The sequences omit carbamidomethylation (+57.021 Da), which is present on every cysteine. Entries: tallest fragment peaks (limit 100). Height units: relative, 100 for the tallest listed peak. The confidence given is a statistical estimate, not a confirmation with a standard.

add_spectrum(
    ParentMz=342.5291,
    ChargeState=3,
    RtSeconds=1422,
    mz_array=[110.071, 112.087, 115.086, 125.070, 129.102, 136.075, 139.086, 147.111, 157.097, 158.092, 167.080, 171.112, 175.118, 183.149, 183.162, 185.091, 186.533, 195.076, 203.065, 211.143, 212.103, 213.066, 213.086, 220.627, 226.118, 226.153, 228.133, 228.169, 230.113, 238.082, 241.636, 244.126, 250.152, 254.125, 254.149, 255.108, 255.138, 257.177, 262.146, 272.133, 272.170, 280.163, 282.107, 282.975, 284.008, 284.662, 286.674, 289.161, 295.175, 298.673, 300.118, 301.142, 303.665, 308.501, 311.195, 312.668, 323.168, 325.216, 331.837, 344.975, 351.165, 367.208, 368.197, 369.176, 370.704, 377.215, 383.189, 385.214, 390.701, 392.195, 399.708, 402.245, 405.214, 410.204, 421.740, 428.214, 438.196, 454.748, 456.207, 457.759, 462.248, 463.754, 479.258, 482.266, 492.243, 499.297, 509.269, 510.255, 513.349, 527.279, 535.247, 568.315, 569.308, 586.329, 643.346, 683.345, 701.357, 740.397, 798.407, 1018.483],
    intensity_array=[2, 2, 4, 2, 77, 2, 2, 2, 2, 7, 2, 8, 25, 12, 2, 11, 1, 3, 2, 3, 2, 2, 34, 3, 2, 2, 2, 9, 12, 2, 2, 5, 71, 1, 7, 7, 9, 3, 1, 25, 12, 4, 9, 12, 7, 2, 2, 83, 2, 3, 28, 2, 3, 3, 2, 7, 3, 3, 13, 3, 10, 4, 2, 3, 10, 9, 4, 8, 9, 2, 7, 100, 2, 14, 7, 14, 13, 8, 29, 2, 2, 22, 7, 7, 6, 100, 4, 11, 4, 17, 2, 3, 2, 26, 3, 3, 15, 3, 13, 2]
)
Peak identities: 175.12 [y1 +R]; 289.16 [y2 +N]; 402.25 [y3 +L]; 499.30 [y4 +P]; 250.15 [y4++]; 586.33 [y5 +S]; 701.36 [y6 +D]; 798.41 [y7 +P]; 399.71 [y7++]; 463.75 [y8++ +K]; 228.17 [b2 +VK]; 220.63 [b4++ +PD]; 527.28 [b5 +S]; 312.67 [b6++ +P]; 158.09 [y1-NH3]; 272.13 [y2-NH3]; 385.21 [y3-NH3]; 482.27 [y4-NH3]; 241.64 [y4-NH3++]; 568.32 [y5-H2O]; 569.31 [y5-NH3]; 284.66 [y5-H2O++]; 683.35 [y6-H2O]; 390.70 [y7-H2O++]; 454.75 [y8-H2O++]; 211.14 [b2-NH3]; 509.27 [b5-H2O]; 510.26 [b5-NH3]; 255.14 [b5-H2O++]; 303.67 [b6-H2O++]; 157.10 [int. SP-CO]; 167.08 [int. SP-H2O]; 185.09 [int. SP]; 203.07 [int. DS]; 213.09 [int. PD]; 226.15 [int. KP]; 228.13 [int. LN]; 282.11 [int. PDS-H2O]; 300.12 [int. PDS]; 428.21 [int. KPDS]; 112.09 [imm R-NH3]
Candidate: VKPDSPLNR
How sure: 99%
Alternative assignments: none found
Molecular formula: C44H76N14O14 | Precursor error: -1.0 ppm | Bonds covered: 8 of 8 | Protein: Transcription factor RFX3 (RFX3, P48380) | Position in protein: 256-264 | Precursor neutral mass: 1024.565 Da

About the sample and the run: This sample is of Homo sapiens origin. Proteins were proteolysed with trypsin. Precursor fragmentation: HCD.